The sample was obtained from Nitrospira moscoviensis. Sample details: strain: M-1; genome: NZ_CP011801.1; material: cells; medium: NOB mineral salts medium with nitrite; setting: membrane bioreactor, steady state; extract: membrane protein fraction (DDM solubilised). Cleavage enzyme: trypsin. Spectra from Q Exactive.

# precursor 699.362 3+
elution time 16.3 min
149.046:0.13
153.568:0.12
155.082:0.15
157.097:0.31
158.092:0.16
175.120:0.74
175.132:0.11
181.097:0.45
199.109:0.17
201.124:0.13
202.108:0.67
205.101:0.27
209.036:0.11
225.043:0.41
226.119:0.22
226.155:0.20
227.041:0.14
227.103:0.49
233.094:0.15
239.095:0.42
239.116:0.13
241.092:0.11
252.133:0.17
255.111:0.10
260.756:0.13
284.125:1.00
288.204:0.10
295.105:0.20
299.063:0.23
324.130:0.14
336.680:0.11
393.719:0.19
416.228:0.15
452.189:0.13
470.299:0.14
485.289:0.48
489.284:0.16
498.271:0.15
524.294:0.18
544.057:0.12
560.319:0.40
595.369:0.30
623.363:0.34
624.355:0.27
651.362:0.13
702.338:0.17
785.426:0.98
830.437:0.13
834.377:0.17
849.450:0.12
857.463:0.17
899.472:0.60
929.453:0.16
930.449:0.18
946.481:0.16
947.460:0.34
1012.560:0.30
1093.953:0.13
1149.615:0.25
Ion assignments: 175.120 y1 +R; 489.284 y4 +AKD; 560.319 y5 +A; 785.426 y7 +PQ; 899.472 y8 +N; 1012.560 y9 +I; 1149.615 y10 +H; 227.103 b2 +(fo)-TP; 284.125 b3 +G; 834.377 b8; 947.460 b9 +L; 158.092 y1-NH3; 498.271 y9-NH3 2+; 929.453 b9-H2O; 199.109 a2; 155.082 internal PG; 157.097 internal GV; 226.119 internal PQ; 324.130 internal GEH; 452.189 internal GEHQ; 930.449 b9-H2O iso1
Suggested sequence: (fo)-TPGVGEHQLHINPQAAKDR
Match confidence: 85%
Next best: none of these, 15%
Mods: formylation on the N-terminus
Elemental formula: C89H142N30O29
Theoretical neutral mass: 2095.0559 Da
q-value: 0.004
Observed mass: 2095.064 Da
Order taken from the database: T1-P2, V4-Q8, P13-Q14, A16-D18